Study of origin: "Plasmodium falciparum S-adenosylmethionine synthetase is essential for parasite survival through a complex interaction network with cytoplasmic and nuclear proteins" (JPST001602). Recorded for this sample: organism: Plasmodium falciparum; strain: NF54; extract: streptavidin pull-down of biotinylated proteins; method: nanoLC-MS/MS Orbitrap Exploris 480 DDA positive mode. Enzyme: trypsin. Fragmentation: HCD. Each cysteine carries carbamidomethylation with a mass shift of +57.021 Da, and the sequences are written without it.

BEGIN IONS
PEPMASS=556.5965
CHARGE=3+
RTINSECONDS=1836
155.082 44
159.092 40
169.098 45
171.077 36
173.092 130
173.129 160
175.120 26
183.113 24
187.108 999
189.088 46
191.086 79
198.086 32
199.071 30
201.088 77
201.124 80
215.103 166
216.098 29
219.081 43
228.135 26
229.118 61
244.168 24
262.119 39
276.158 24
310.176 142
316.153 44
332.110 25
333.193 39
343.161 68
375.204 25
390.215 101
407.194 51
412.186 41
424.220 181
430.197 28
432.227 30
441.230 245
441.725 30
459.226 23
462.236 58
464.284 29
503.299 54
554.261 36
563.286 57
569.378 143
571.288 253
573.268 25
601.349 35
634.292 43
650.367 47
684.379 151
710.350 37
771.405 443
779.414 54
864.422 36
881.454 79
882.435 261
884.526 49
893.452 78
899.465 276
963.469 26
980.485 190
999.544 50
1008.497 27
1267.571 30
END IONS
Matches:
- AESLDDCYLHFAVK 90%
Formula: C74H110N18O24S
Precursor error: +0.9 ppm
Intensity explained: 6%
Bond coverage: 4 of 13
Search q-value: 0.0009
Observed mass: 1666.768 Da
Order taken from the database: A1-E2, S3-L4, D5-L9, F11-K14
Annotation:
173.092	a2
201.088	b2
464.284	y4
601.349	y5
634.292	y10++
1267.571	y10
Further peaks fit a co-eluting peptide: MSNEFLGWK (2+), giving b2 219.081, y2 333.193, y3 390.215, y4 503.299, y5 650.367, y7 893.452, y8 980.485